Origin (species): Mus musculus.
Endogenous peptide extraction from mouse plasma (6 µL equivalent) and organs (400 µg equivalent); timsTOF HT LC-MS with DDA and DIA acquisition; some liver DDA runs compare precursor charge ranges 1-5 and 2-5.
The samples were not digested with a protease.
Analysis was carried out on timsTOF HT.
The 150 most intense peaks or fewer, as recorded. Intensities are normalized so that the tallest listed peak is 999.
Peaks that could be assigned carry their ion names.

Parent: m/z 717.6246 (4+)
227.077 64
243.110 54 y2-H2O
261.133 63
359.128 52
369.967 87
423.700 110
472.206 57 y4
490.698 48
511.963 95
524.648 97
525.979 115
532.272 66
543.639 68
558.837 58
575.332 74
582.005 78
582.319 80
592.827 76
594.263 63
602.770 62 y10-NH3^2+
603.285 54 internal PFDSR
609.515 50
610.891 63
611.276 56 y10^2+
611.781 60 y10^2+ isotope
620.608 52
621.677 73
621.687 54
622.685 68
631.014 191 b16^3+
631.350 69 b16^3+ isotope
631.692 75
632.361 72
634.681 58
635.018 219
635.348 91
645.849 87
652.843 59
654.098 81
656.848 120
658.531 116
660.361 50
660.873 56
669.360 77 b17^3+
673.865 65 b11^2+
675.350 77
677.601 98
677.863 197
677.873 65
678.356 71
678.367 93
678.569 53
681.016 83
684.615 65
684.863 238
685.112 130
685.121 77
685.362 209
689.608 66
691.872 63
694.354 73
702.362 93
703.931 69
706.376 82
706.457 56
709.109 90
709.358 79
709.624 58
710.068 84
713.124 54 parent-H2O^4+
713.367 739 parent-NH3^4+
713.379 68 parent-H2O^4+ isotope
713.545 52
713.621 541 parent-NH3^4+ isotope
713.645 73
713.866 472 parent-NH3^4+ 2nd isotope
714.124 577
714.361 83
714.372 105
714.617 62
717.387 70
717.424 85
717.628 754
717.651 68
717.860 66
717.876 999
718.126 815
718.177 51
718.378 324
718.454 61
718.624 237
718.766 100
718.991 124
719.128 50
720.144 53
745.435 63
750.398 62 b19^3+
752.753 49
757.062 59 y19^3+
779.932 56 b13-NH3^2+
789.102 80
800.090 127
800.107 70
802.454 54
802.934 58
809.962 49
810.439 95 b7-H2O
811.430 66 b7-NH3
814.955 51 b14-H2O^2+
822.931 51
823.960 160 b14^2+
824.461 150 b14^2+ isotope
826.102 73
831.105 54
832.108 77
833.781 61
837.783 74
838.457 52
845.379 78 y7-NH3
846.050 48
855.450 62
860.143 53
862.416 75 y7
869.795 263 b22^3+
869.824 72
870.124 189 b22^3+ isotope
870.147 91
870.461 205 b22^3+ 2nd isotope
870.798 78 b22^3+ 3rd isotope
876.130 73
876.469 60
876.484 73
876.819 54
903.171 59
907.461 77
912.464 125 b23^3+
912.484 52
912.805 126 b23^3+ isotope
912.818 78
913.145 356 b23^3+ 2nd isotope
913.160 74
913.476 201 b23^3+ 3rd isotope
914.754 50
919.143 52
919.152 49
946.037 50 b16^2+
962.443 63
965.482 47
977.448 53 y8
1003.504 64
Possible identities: {"(ac)-AEDIKTKIKNYKTAPFDSRFPNQN": "very likely, 90%"}
Mass error: +2.8 ppm
Explained intensity: 30%
Cleavages seen: 9 of 23
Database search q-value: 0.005
Protein match: Cytochrome c oxidase subunit 6B1 (Cox6b1, P56391)
Location: 2-25